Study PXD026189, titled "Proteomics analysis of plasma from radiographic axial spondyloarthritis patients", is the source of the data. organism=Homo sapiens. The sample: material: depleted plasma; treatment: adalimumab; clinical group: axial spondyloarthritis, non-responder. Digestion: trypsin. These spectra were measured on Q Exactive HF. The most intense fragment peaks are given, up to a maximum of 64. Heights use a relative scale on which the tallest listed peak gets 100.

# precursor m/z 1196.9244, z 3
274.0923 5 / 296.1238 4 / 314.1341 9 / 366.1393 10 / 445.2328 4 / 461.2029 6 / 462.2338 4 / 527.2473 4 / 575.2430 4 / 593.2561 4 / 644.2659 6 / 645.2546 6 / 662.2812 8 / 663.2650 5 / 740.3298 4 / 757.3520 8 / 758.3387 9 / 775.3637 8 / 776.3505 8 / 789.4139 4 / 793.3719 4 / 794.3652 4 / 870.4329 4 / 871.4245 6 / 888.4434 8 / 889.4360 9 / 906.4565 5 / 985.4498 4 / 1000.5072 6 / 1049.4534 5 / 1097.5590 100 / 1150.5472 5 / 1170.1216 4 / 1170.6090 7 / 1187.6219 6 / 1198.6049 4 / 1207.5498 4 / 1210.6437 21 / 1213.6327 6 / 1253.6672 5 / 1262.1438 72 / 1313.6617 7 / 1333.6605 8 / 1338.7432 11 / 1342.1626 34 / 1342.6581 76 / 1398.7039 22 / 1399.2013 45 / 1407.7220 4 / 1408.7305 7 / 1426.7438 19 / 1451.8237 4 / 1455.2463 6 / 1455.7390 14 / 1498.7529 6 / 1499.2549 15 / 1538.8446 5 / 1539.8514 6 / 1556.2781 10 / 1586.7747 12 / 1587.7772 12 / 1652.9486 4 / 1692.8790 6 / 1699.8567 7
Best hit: ETTFNSLLC(+57.02)PSGGEVSEELSLKLPPNVVEESAR
Match confidence: fairly confident, 90%
Not ruled out: -
Modified residues: carbamidomethylation on C9; Theoretical neutral mass: 3587.7665 Da; Error: -4.2 ppm; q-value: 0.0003; Protein: Alpha-2-macroglobulin (A2M, P01023); Species: Homo sapiens; Measured neutral mass: 3587.751 Da; Order not fixed by the main ion series: E1-N5, G12-L19, P25-N26, V27-E29, E30-R33
Fragment matches: 314.1341 b3-H2O, 461.2029 b4-H2O, 462.2338 y4, 527.2473 internal PSGGEV, 575.2430 b5-H2O, 593.2561 b5, 662.2812 b6-H2O, 663.2650 b6-NH3, 775.3637 b7-H2O, 776.3505 b7-NH3, 789.4139 y7, 793.3719 b7, 888.4434 b8-H2O, 889.4360 b8-NH3, 906.4565 b8, 1000.5072 y9, 1049.4534 b9-NH3, 1097.5590 y10, 1170.1216 y22 2+, 1210.6437 y11, 1213.6327 y23 2+, 1262.1438 y24 2+, 1333.6605 y25-NH3 2+, 1338.7432 y12, 1342.1626 y25 2+, 1342.6581 y25 2+ M+1, 1398.7039 y26 2+, 1399.2013 y26 2+ M+1, 1451.8237 y13, 1455.2463 y27 2+, 1455.7390 y27 2+ M+1, 1498.7529 y28 2+, 1499.2549 y28 2+ M+1, 1538.8446 y14, 1539.8514 y14 M+1